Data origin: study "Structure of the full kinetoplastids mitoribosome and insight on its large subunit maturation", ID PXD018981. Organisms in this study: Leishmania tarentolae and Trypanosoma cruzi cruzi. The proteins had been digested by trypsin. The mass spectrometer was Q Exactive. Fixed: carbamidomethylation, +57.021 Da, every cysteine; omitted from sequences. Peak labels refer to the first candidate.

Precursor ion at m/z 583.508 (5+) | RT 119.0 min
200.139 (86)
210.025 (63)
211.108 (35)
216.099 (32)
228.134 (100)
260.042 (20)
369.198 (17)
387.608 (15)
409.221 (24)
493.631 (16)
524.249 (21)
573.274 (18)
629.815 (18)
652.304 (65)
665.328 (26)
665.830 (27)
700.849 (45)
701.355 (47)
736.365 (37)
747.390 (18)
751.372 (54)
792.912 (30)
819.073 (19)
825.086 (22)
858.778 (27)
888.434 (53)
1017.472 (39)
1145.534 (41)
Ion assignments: 409.221 y3, 524.249 y4, 652.304 y5, 751.372 y6, 888.434 y7, 1017.472 y8, 1145.534 y9, 573.274 y9^2, 629.815 y10^2, 665.328 y11^2, 700.849 y12^2, 736.365 y13^2, 792.912 y14^2, 228.134 b2, 211.108 b2-NH3, 200.139 a2, 216.099 int TN, 665.830 y11^2 M+1, 701.355 y12^2 M+1
Rank 1: LNLTNTEGTKEKLAAAIQEHVQDAYR, near certain, 99%
Modified residues: none
Molecular formula: C125H205N37O43
Share of listed intensity explained: 79%
Cleavages seen: 13 of 25
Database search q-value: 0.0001
Source protein: 30S Ribosomal protein S17 (ECC02_001323, A0A7J6YG11)
Protein positions: 198-223
Species: Trypanosoma cruzi
Observed mass: 2912.504 Da